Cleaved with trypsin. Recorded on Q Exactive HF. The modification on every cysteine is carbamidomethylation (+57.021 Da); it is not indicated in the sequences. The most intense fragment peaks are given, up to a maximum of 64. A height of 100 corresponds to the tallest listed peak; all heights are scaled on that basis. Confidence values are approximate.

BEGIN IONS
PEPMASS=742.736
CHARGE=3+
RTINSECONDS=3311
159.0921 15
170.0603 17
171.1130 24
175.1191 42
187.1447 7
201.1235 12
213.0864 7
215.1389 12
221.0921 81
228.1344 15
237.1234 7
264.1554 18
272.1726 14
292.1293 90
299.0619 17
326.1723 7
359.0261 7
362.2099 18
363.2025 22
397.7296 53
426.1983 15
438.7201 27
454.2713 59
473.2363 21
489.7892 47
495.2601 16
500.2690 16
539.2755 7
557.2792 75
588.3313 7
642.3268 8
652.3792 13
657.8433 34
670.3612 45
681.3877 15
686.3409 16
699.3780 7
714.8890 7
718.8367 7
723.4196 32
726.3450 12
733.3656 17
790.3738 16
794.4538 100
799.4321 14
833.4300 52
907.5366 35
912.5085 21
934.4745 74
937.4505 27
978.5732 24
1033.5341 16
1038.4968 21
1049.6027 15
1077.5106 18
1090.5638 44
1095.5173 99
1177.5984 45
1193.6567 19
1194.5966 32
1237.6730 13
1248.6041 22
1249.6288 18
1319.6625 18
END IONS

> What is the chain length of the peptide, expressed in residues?
The peptide is 22 residues long.

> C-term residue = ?
It is arginine (R).

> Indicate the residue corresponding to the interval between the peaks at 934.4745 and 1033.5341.
The match is valine (V): gap 99.0596, residue mass 99.0684.

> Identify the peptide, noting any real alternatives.
IRPDAVAALAASGVTYLGTSHR, 99%

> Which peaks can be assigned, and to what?
794.4538 b8
557.2792 y5
934.4745 y8
454.2713 b9(2+)
397.7296 b8(2+)
833.4300 y7
489.7892 b10(2+)
670.3612 y6
1177.5984 y11
1090.5638 y10
175.1191 y1
907.5366 b9
723.4196 b7
978.5732 b10
171.1130 internal AV
1193.6567 b13
362.2099 b7(2+)
1319.6625 y13
1033.5341 y9
1049.6027 b11
652.3792 b6
201.1235 internal VT
588.3313 b13-H2O(2+)
539.2755 y5-H2O
213.0864 internal PD

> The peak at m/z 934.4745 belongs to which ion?
m/z 934.4745 is labelled y8, which refers to the last 8 residues (TYLGTSHR), charge 1+.

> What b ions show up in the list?
b6, b7, b8, b9, b10, b11 and b13.

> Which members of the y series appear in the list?
y1, y5, y6, y7, y8, y9, y10, y11 and y13.